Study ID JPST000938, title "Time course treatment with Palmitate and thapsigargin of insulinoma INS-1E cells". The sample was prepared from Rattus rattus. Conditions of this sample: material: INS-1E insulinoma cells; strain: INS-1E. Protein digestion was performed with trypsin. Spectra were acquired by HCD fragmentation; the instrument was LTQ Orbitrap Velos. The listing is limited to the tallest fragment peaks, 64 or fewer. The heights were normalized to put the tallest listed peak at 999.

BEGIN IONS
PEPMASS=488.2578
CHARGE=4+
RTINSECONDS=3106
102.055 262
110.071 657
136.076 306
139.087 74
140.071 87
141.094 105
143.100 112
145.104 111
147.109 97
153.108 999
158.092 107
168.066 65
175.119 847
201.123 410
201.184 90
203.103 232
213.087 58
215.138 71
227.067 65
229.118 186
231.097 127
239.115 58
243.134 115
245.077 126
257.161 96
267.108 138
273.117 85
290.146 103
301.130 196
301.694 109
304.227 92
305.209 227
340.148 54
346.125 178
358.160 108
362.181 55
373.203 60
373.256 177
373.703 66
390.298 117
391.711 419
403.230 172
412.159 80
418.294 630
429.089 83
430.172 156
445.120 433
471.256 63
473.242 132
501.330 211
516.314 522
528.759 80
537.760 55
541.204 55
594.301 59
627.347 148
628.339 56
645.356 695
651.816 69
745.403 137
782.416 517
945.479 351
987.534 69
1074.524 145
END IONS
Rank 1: [+304.2054]-LTEDLEYHELLDR (confidence 99%)
Modified residues: an iTRAQ 8-plex tag on the N-terminus; Precursor mass error: -1.4 ppm; Matched intensity: 75%; Cleavages seen: 11 of 12; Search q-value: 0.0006; From protein: Oxysterol-binding protein (Osbp, D4A9D8); Residues the ladder does not order: T2-E3
Fragment annotation:
175.119,y1
645.356,y5
110.071,Imm-H
418.294,b1
516.314,y4
782.416,y6
391.711,y6++
201.123,internal-DL-CO
945.479,y7
136.076,Imm-Y
102.055,Imm-E
203.103,internal-TE-CO
305.209,tag ion
501.330,b2-H2O
301.130,internal-YH
229.118,internal-DL
346.125,internal-TED
403.230,y3
430.172,internal-EYH
627.347,y5-H2O
1074.524,y8
267.108,internal-HE
745.403,b4-H2O
473.242,y7++
231.097,internal-TE
245.077,internal-ED
390.298,a1
243.134,internal-LE
358.160,internal-EDL
158.092,y1-NH3
290.146,y2
273.117,y2-NH3
528.759,y8-H2O++
412.159,internal-EYH-H2O
215.138,internal-LE-CO
651.816,y10++
987.534,b6-H2O
227.067,internal-ED-H2O
594.301,y9++
213.087,internal-TE-H2O
239.115,internal-HE-CO
537.760,y8++
340.148,internal-EDL-H2O